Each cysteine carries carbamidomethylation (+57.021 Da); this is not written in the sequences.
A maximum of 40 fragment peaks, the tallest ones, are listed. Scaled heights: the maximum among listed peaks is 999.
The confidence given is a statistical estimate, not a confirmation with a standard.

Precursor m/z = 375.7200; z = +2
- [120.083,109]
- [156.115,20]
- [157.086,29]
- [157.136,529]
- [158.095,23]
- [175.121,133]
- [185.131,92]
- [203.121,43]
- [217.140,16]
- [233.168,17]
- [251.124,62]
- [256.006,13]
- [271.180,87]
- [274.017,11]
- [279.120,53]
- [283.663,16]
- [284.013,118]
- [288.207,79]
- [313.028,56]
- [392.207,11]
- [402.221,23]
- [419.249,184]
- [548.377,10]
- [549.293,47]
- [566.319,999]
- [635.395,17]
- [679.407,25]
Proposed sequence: AIFMLR
Confidence in the match: confident, 99%
Modified residues: none; Formula: C35H59N9O7S; Share of listed intensity explained: 88%; Cleavages seen: 5 of 5; Protein: LRP chaperone MESD (MESD, Q14696); Location: 157-162; Taxon: Homo sapiens; Order not fixed by the main ion series: none
Ion assignments:
175.121 → y(1)
288.207 → y(2)
419.249 → y(3)
566.319 → y(4)
283.663 → y(4)(2+)
679.407 → y(5)
185.131 → b(2)
158.095 → y(1)-NH3
271.180 → y(2)-NH3
402.221 → y(3)-NH3
549.293 → y(4)-NH3
157.136 → a(2)
251.124 → internal-FM-CO
279.120 → internal-FM
392.207 → internal-IFM
120.083 → immonium F

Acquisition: Taxon: Homo sapiens. Proteolysis: trypsin. Peptides were fragmented with HCD.